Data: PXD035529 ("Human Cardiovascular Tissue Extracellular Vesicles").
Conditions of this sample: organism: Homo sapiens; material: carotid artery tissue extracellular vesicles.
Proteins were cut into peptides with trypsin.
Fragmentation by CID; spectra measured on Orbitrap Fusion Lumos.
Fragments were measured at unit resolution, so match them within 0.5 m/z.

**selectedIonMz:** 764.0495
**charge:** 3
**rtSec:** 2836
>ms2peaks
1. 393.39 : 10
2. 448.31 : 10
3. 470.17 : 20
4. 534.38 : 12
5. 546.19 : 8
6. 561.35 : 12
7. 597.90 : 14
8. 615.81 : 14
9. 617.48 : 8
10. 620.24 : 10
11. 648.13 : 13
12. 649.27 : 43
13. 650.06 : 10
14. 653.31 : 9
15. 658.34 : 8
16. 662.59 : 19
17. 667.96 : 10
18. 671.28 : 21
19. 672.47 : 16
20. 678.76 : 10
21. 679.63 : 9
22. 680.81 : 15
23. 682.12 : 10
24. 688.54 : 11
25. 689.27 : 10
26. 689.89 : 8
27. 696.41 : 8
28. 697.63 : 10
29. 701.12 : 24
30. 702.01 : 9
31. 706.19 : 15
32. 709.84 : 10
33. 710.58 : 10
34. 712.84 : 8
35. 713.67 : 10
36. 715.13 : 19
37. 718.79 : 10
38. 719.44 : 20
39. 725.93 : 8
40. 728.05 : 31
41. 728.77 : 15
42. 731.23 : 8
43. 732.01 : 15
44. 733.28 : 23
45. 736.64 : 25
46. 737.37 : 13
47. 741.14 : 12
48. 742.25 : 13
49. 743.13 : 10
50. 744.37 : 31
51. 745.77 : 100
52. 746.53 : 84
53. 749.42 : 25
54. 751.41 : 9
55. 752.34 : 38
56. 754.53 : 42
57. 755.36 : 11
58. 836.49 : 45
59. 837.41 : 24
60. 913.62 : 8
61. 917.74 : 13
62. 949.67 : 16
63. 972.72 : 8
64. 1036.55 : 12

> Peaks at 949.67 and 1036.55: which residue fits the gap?
Subtraction gives 86.88, which matches the residue mass of serine (S) (87.03).

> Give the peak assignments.
448.31,y4
561.35,y5 +L
749.42,y7 +ST
836.49,y8 +S
949.67,y9 +L
1036.55,y10 +S
752.34,y14++
671.28,b12++
728.05,b13++ +L
662.59,y6 or b12-H2O++
837.41,y8 M+1

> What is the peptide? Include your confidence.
{"VTEQDSKDSTYSLSSTLTLSK": "firm, 99%"}

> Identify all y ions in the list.
y4, y5, y7, y8, y9, y10 and y14.

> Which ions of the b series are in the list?
b12 and b13.

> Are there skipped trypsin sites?
The chain stayed uncut after K7, which makes 1.